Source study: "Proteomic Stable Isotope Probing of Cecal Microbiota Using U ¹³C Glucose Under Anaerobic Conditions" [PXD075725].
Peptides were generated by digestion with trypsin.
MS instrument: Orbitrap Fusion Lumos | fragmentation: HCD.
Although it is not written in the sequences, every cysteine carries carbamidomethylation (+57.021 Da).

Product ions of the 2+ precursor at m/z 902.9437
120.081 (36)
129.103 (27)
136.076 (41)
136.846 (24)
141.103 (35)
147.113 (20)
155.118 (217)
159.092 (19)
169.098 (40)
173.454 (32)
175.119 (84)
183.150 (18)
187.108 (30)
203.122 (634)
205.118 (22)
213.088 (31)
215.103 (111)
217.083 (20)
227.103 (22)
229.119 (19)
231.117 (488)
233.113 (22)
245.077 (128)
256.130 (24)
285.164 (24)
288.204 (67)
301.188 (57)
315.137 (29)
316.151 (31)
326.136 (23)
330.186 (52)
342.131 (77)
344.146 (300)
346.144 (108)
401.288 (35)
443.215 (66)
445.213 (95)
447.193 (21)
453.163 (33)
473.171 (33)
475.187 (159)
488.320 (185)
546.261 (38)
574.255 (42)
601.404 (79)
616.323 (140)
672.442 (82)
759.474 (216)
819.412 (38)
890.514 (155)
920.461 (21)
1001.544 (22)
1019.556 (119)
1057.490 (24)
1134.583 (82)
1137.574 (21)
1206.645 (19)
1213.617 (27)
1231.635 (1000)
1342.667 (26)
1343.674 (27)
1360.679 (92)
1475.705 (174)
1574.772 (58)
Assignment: VMVDEPDEMSAISILR
Reliability: firm
Mods: none; Precursor error: -1.0 ppm; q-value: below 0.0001; Observed mass: 1803.873 Da; Residues whose order the peaks leave open: V1-M2
Annotation: 175.119 -> y(1), 187.108 -> int(VD-CO), 203.122 -> a(2), 213.088 -> int(PD), 215.103 -> int(VD), 217.083 -> int(DE-CO), 227.103 -> int(EP), 231.117 -> b(2), 245.077 -> int(DE), 288.204 -> y(2), 326.136 -> int(VDE-H2O), 330.186 -> b(3), 342.131 -> int(DEP), 344.146 -> int(VDE), 346.144 -> int(MVD), 401.288 -> y(3), 445.213 -> b(4), 473.171 -> int(PDEM), 475.187 -> int(MVDE), 488.320 -> y(4), 546.261 -> a(5), 574.255 -> b(5), 601.404 -> y(5), 616.323 -> y(11)++, 672.442 -> y(6), 759.474 -> y(7), 890.514 -> y(8), 1001.544 -> y(9)-H2O, 1019.556 -> y(9), 1134.583 -> y(10), 1213.617 -> y(11)-H2O, 1231.635 -> y(11), 1342.667 -> y(12)-H2O, 1343.674 -> y(12)-H2O isotope, 1360.679 -> y(12), 1475.705 -> y(13), 1574.772 -> y(14)